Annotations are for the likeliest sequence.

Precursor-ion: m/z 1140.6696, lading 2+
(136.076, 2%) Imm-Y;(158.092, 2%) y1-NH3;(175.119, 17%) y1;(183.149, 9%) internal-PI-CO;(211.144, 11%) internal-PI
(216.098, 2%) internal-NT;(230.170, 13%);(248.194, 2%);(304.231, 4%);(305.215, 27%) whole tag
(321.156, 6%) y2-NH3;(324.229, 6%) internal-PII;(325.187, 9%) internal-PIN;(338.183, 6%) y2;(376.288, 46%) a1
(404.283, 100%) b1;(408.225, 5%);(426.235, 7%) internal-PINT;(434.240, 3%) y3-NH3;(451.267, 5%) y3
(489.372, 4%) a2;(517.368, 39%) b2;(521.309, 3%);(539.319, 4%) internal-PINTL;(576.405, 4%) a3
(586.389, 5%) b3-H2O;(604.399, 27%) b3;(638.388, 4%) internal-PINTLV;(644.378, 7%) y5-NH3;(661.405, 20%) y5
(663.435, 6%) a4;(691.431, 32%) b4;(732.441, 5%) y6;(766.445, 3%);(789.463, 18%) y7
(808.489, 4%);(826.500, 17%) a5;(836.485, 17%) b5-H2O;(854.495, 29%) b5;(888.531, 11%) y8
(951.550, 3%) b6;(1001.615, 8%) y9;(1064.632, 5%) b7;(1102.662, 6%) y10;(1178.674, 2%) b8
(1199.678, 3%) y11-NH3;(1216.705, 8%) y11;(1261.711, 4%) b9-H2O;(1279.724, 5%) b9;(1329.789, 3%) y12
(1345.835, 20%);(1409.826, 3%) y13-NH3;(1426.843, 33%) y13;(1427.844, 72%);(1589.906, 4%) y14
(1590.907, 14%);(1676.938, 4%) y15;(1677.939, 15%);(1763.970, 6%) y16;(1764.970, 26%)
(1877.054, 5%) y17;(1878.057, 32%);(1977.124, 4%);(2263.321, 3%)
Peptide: (+304.21)-VLSSYPINTLVGAPIIYR, probability 99%
Precursor error: +1.4 ppm | Intensity explained: 73% | Taxon: Mus musculus | Order taken from the database: P14-I15

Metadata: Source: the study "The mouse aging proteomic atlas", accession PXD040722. The sample material stems from Mus musculus. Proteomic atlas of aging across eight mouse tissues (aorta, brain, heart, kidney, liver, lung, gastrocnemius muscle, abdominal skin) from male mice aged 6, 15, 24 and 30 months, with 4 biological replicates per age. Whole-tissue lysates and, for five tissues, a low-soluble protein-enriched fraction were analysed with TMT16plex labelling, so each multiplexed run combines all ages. The digest was prepared with trypsin. Source instrument: Orbitrap Fusion Lumos.